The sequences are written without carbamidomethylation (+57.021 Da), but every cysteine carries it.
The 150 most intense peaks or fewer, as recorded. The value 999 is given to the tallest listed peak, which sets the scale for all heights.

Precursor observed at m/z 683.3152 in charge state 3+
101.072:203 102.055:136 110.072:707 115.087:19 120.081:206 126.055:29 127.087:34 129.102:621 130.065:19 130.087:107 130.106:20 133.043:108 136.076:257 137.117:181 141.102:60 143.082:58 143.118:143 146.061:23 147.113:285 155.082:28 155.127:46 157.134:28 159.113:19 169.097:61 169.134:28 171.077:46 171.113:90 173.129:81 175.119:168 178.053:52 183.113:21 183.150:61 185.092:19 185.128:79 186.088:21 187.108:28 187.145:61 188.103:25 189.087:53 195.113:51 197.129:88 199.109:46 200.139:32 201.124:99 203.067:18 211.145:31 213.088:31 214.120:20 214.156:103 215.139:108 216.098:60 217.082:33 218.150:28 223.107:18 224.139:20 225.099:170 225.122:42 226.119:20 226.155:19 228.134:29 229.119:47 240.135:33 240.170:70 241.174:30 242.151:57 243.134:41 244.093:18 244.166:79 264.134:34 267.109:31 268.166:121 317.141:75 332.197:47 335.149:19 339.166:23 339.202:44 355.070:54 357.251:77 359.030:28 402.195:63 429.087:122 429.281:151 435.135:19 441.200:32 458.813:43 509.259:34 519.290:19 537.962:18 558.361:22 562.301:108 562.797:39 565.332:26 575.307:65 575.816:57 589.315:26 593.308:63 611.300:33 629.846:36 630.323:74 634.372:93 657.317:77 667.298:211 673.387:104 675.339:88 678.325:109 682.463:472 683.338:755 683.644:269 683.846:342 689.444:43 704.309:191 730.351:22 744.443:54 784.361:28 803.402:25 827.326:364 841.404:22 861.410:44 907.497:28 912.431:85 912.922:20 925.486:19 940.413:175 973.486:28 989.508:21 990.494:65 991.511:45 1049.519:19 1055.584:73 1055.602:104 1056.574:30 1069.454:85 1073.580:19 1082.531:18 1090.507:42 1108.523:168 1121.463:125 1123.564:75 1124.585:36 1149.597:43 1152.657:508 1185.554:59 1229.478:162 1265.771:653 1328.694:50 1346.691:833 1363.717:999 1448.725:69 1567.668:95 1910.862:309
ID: HSGAKPLQCEICGFQCR
Confidence: secure, 99%
PTMs: only the fixed ones | Monoisotopic mass: 2046.9186 Da | Precursor mass error: +2.5 ppm | Explained intensity: 24% | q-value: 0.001 | Protein: Zinc finger protein 276 (ZNF276, F1NLX3) | Residues: 531-547 | Organism: Gallus gallus
Ions assigned:
mz,ion
101.072,imm Q
102.055,imm E
110.072,imm H
120.081,imm F
133.043,imm C(cam)
175.119,y(1)
216.098,internal SGA
225.099,b(2)
317.141,y(2)-18
335.149,y(2)
339.202,internal PLQ
611.300,b(11)(2+)
667.298,y(5)
673.387,b(7)-18
784.361,b(14)-18(2+)
827.326,y(6)
912.431,y(15)(2+)
940.413,y(7)
1069.454,y(8)
1090.507,b(10)-18
1108.523,b(10)
1229.478,y(9)
1567.668,y(12)
1910.862,y(16)

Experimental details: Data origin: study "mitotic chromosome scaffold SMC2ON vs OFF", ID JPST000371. In terms of species, the sample is from Gallus gallus. The sample: material: mitotic chromosome scaffold; silac mix: SMC2 on versus SMC2 off. Digestion: trypsin. Run on LTQ Orbitrap Velos.